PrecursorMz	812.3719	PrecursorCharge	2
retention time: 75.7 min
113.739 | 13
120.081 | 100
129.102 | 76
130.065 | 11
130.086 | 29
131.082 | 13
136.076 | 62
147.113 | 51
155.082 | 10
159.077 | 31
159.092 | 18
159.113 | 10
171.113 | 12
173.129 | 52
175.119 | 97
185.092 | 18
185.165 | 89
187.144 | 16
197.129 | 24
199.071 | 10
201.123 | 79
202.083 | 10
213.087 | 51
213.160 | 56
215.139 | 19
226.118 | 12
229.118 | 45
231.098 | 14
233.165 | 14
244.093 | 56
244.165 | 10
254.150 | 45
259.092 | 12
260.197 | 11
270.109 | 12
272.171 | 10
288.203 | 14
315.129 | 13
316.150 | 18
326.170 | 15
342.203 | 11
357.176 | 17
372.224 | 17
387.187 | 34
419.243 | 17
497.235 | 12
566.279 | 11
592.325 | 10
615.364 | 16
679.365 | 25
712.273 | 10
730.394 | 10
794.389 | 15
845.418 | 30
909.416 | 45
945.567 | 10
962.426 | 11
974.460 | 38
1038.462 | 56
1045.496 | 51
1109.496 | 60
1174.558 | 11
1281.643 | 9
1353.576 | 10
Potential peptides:
  ASLDQAEDDIM(ox)MLR - fairly high, 95%
  ASLDQAEDDIMM(ox)LR - very low, 5%
Modified residues: oxidation on M11
Precursor mass error: +0.8 ppm
Fragment assignments under the best match: y1 = 175.119, y2 = 288.203, y3 = 419.243, y4 = 566.279, y5 = 679.365, y6 = 794.389, y7 = 909.416, y8 = 1038.462, y9 = 1109.496, b2 = 159.077, b4 = 387.187, y5-CH4SO = 615.364, y6-CH4SO = 730.394, y7-CH4SO = 845.418, y8-CH4SO = 974.460, y9-CH4SO = 1045.496, b3-H2O = 254.150, b5-H2O = 497.235, a2 = 131.082, a3 = 244.165, int. DQA = 315.129, int. SLD = 316.150, int. LDQ = 357.176

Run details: Digestion protease: trypsin. Mass spectrometer: Q Exactive.